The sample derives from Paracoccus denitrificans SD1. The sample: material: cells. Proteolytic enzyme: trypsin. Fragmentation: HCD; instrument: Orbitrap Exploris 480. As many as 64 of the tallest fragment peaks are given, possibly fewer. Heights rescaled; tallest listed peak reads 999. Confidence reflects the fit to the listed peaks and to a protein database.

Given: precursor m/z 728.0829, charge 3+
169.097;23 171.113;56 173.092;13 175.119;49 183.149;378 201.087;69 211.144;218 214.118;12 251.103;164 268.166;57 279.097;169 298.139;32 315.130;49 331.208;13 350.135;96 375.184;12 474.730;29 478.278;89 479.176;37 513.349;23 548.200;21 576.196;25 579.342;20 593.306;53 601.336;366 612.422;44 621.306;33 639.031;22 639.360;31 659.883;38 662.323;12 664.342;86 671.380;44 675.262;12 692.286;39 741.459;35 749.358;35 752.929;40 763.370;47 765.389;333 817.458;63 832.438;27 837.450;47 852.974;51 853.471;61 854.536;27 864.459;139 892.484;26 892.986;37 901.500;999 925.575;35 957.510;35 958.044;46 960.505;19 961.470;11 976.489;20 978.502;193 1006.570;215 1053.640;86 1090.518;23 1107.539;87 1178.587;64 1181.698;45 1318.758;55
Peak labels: [(513.349, "y4+"), (612.422, "y5+"), (741.459, "y6+"), (854.536, "y7+"), (925.575, "y8+"), (1053.640, "y10+"), (1181.698, "y11+"), (1318.758, "y12+"), (659.883, "y12++"), (752.929, "y14++"), (817.458, "y15++"), (852.974, "y16++"), (901.500, "y17++"), (958.044, "y18++"), (639.031, "y18+++"), (1006.570, "y19++"), (671.380, "y19+++"), (171.113, "b2+"), (268.166, "b3+"), (892.484, "y17-H2O++"), (892.986, "y17-NH3++"), (298.139, "int(PAE)"), (853.471, "y16++ 13C")]
Proposed peptides:
* AVPLPAESVHQGAALEVRPLK, 0.99
Modifications: none; Molecular formula: C98H164N28O28; Theoretical neutral mass: 2181.2270 Da; Share of listed intensity explained: 40%; Source protein: RNA methyltransferase, TrmH family, group 3 (Pden_3826, A1B8P8); Position in protein: 81-101; Taxon: Paracoccus denitrificans; Measured neutral mass: 2181.227 Da